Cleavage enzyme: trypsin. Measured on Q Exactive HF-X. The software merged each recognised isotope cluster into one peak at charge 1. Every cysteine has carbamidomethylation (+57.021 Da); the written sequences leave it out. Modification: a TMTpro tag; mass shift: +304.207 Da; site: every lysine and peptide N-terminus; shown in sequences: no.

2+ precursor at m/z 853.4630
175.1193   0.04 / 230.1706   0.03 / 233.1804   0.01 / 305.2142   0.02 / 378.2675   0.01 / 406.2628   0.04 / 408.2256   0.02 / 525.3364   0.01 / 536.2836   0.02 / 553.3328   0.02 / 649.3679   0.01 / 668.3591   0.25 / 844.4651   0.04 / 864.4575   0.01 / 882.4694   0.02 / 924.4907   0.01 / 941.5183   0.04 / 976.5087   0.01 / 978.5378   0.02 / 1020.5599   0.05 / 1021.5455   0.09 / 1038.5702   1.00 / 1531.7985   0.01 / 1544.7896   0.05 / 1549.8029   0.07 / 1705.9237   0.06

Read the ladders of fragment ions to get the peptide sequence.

Taking the precursor at m/z 853.4630 with its charge of 2+, we get a neutral mass of 1704.911 Da.

y series, C-terminal residue first, counted from water plus a proton (19.018):
y1 175.1193: +156.1015 = R
y(n) 844.4651: +669.3458 = an unresolved gap
y(n) 941.5183: +97.0532 = P
y(n) 1038.5702: +97.0519 = P
Going from the last y ion to the whole peptide (MH+): 667.35 = an unresolved gap

b series (read from the N-terminus; start 1.007, a proton):
b1 406.2628: +405.2555 = T with the terminal +304.21
b2 553.3328: +147.0700 = F
b3 668.3591: +115.0263 = D
b(n) 976.5087: +308.1496 = an unresolved gap
b(n) 1531.7985: +555.2898 = an unresolved gap
From the last b ion to the whole peptide (MH+, less water): 156.11 = R

Joining the ladders at b 976.5087 and y 844.4651: 114.05 = possibly N, or G + G

Putting the steps together: TFDPP[gap 114.05][gap 555.2898]R. This is not a full sequence.

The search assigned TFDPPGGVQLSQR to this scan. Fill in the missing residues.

The gap of 114.05 is GG, calculated 114.043.
The gap of 555.2898 is VQLSQ, calculated 555.302.
The whole peptide comes to 1704.912 Da, against 1704.911 measured.

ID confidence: 0.99
Marked peaks: 175.12 y1, 844.47 y8, 941.52 y9, 1038.57 y10, 406.26 b1, 553.33 b2, 668.36 b3, 976.51 b7, 1531.80 b12, 924.49 y9-NH3, 1020.56 y10-H2O, 1021.55 y10-NH3, 378.27 a1, 525.34 a2, 1705.92 precursor, 408.23 PPGGV internal, 536.28 PPGGVQ internal, 305.21 cleaved tag